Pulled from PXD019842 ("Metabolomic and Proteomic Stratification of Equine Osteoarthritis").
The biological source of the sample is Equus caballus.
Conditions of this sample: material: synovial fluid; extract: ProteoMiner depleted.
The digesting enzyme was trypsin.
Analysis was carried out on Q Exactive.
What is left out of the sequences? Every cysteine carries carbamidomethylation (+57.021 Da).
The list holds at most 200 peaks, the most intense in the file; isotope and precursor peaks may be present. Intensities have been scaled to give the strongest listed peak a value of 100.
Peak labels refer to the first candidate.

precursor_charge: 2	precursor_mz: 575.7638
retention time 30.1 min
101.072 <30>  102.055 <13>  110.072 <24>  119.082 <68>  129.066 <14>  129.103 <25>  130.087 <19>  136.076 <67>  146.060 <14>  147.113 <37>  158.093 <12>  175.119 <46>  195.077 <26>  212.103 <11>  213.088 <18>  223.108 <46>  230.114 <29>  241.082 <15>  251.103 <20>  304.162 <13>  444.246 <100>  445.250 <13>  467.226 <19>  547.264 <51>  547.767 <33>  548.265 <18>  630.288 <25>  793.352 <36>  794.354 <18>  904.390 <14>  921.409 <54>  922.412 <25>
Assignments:
y1 +R 175.119
y2 +E 304.162
y3 +Y 467.226
y4 +Y 630.288
y5 +Y 793.352
y6 +Q 921.409
b2 +TQ 230.114
y1-NH3 158.093
y6-NH3 904.390
b2-H2O 212.103
b2-NH3 213.088
immonium Q 101.072
immonium E 102.055
immonium Y 136.076
y5 isotope 794.354
y6 isotope 922.412
Possible sequences:
- TQQYYYER (confidence 0.99)
Modifications: none; Formula: C52H71N13O17; Monoisotopic mass: 1149.5091 Da; Precursor error: +3.4 ppm; Explained intensity: 45%; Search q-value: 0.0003; Order not fixed by the main ion series: T1-Q2